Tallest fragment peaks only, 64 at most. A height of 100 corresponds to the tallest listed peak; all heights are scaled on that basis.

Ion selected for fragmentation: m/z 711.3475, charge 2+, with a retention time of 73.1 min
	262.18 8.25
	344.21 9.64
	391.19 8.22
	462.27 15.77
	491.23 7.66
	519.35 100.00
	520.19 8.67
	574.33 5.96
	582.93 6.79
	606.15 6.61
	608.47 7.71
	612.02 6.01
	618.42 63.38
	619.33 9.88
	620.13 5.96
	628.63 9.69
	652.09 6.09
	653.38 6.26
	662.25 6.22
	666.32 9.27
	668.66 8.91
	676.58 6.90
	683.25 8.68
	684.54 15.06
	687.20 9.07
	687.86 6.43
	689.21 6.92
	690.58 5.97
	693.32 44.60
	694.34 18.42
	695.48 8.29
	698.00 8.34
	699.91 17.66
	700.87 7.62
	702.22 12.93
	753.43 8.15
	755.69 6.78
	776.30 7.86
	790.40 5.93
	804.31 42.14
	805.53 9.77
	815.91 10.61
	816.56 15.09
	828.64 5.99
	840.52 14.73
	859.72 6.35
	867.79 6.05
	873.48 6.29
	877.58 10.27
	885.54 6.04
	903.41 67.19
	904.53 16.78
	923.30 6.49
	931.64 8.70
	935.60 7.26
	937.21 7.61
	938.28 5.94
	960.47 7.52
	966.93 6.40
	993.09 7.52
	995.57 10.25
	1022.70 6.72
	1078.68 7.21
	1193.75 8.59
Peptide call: DLDFDVVVGAESR, probability 99%
Error: -2.1 ppm
From protein: Adenine phosphoribosyltransferase (apt, A0A1M5YV89)
Residues: 47-59
Neutral mass: 1420.680 Da
Order taken from the database: D1-L2, S12-R13
Peak identities:
262.18	y2
391.19	y3
462.27	y4
519.35	y5
618.42	y6
816.56	y8
931.64	y9
1078.68	y10
1193.75	y11
344.21	b3
491.23	b4
804.31	b7
903.41	b8
960.47	b9
885.54	b8-H2O
702.22	precursor-H2O++
520.19	y5 13C
619.33	y6 13C
904.53	b8 13C

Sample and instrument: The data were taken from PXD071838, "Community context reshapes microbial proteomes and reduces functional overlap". Digestion was done with trypsin. Fragmentation = CID. Expect fragment mass errors of up to 0.5 m/z.